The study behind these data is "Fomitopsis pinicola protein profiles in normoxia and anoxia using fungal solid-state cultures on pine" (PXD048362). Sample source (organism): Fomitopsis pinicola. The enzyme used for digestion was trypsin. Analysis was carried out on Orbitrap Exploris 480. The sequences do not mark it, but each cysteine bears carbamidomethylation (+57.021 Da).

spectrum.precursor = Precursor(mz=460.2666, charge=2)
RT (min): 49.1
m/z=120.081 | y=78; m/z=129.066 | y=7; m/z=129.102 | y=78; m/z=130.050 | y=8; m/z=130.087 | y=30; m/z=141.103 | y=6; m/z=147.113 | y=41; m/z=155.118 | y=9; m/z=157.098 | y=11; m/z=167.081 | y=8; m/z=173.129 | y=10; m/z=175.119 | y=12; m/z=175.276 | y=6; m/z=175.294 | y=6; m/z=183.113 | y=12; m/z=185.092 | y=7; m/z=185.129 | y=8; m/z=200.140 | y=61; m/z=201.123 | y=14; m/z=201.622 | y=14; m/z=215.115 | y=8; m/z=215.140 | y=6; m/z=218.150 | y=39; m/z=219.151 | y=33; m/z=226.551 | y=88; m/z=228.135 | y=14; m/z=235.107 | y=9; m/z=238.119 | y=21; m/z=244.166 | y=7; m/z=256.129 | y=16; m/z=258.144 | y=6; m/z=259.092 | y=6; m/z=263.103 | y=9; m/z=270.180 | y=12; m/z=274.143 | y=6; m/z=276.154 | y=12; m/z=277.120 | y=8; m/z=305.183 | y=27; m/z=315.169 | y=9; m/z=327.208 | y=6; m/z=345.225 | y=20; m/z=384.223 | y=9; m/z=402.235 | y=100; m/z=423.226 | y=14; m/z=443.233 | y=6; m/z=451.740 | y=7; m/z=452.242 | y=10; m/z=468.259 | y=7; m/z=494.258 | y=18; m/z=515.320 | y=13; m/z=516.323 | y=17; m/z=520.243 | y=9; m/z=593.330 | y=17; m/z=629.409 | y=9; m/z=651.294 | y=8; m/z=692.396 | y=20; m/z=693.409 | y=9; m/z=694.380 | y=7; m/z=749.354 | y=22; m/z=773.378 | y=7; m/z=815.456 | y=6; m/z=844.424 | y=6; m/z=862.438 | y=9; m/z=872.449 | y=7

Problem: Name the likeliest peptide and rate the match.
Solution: NLVVAFEK [99%]

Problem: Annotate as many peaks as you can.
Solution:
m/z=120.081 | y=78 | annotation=imm F; m/z=129.066 | y=7 | annotation=?; m/z=129.102 | y=78 | annotation=y1-H2O; m/z=130.050 | y=8 | annotation=?; m/z=130.087 | y=30 | annotation=y1-NH3; m/z=141.103 | y=6 | annotation=?; m/z=147.113 | y=41 | annotation=y1; m/z=155.118 | y=9 | annotation=?; m/z=157.098 | y=11 | annotation=?; m/z=167.081 | y=8 | annotation=?; m/z=173.129 | y=10 | annotation=?; m/z=175.119 | y=12 | annotation=?; m/z=175.276 | y=6 | annotation=?; m/z=175.294 | y=6 | annotation=?; m/z=183.113 | y=12 | annotation=?; m/z=185.092 | y=7 | annotation=?; m/z=185.129 | y=8 | annotation=?; m/z=200.140 | y=61 | annotation=a2; m/z=201.123 | y=14 | annotation=?; m/z=201.622 | y=14 | annotation=?; m/z=215.115 | y=8 | annotation=?; m/z=215.140 | y=6 | annotation=?; m/z=218.150 | y=39 | annotation=?; m/z=219.151 | y=33 | annotation=?; m/z=226.551 | y=88 | annotation=?; m/z=228.135 | y=14 | annotation=b2; m/z=235.107 | y=9 | annotation=?; m/z=238.119 | y=21 | annotation=?; m/z=244.166 | y=7 | annotation=?; m/z=256.129 | y=16 | annotation=?; m/z=258.144 | y=6 | annotation=y2-H2O; m/z=259.092 | y=6 | annotation=?; m/z=263.103 | y=9 | annotation=?; m/z=270.180 | y=12 | annotation=int VVA; m/z=274.143 | y=6 | annotation=?; m/z=276.154 | y=12 | annotation=y2; m/z=277.120 | y=8 | annotation=?; m/z=305.183 | y=27 | annotation=?; m/z=315.169 | y=9 | annotation=?; m/z=327.208 | y=6 | annotation=b3; m/z=345.225 | y=20 | annotation=?; m/z=384.223 | y=9 | annotation=?; m/z=402.235 | y=100 | annotation=?; m/z=423.226 | y=14 | annotation=y3; m/z=443.233 | y=6 | annotation=?; m/z=451.740 | y=7 | annotation=?; m/z=452.242 | y=10 | annotation=?; m/z=468.259 | y=7 | annotation=?; m/z=494.258 | y=18 | annotation=y4; m/z=515.320 | y=13 | annotation=?; m/z=516.323 | y=17 | annotation=?; m/z=520.243 | y=9 | annotation=?; m/z=593.330 | y=17 | annotation=y5; m/z=629.409 | y=9 | annotation=?; m/z=651.294 | y=8 | annotation=?; m/z=692.396 | y=20 | annotation=y6; m/z=693.409 | y=9 | annotation=?; m/z=694.380 | y=7 | annotation=?; m/z=749.354 | y=22 | annotation=?; m/z=773.378 | y=7 | annotation=?; m/z=815.456 | y=6 | annotation=?; m/z=844.424 | y=6 | annotation=?; m/z=862.438 | y=9 | annotation=?; m/z=872.449 | y=7 | annotation=?

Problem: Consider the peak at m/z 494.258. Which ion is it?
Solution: Peak m/z 494.258 -> y4: the last 4 residues (AFEK), charge 1+.

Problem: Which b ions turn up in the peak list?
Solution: b2 and b3.